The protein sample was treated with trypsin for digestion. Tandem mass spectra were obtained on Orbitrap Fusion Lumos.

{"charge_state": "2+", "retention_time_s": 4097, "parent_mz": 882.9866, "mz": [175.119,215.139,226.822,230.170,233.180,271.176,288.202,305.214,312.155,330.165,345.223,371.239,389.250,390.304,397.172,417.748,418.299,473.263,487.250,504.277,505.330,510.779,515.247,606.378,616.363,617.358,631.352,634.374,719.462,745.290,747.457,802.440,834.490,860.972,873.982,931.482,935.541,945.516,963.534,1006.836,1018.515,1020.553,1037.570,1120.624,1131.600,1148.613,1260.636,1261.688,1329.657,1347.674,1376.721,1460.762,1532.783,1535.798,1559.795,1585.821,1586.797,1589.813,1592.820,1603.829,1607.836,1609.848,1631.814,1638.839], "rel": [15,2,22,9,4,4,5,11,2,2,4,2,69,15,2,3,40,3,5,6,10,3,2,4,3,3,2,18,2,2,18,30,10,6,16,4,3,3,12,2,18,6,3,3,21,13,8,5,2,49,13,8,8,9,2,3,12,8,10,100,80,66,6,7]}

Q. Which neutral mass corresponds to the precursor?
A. M = (m/z − 1.00728) × 2 = 1763.959 Da.

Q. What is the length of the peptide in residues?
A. Peptide length = 13 residues.

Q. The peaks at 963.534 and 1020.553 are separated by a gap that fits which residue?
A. Gap: 57.019 | Match: glycine (G) | Residue mass: 57.021

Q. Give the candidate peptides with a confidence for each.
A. (tmtpro)-ISELSEGQIDTLR
Confidence in the match: 99%

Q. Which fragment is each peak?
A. y1 175.119 | internal TL 215.139 | y2-NH3 271.176 | y2 288.202 | whole tag 305.214 | internal SEL-H2O 312.155 | internal SEL 330.165 | y3-H2O 371.239 | y3 389.250 | a1 390.304 | b1 418.299 | y4-NH3 487.250 | y4 504.277 | b2 505.330 | a3 606.378 | b3-H2O 616.363 | y5 617.358 | b3 634.374 | a4 719.462 | b4 747.457 | y7 802.440 | b5 834.490 | prec-H2O++ 873.982 | y8 931.482 | a6 935.541 | b6-H2O 945.516 | b6 963.534 | y9 1018.515 | b7 1020.553 | y10 1131.600 | b8 1148.613 | y11 1260.636 | b9 1261.688 | y12-H2O 1329.657 | y12 1347.674 | b10 1376.721

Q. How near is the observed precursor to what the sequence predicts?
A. The error is -0.2 ppm relative to the theoretical m/z of 882.9868.

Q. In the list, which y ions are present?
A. y1, y2, y3, y4, y5, y7, y8, y9, y10, y11 and y12.